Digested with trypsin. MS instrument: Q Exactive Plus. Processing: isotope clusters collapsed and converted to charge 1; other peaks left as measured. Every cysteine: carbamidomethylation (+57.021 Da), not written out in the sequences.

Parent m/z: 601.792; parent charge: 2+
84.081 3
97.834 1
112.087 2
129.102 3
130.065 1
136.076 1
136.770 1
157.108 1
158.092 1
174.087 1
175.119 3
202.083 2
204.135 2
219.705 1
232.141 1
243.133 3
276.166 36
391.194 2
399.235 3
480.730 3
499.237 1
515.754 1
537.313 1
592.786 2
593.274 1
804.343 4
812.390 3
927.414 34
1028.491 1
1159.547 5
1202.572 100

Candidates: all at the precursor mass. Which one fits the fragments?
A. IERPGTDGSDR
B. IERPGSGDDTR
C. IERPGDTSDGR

B, that is, IERPGSGDDTR.

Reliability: almost certain
What each peak is: [(112.09, "Imm-R-NH3"), (157.11, "y1-H2O"), (158.09, "y1-NH3"), (175.12, "y1"), (202.08, "internal GSG"), (243.13, "b2"), (276.17, "y2"), (391.19, "y3"), (399.24, "b3"), (480.73, "y9++"), (592.79, "precursor-H2O++"), (593.27, "precursor-NH3++"), (804.34, "y8"), (812.39, "b8"), (927.41, "b9"), (1202.57, "precursor")]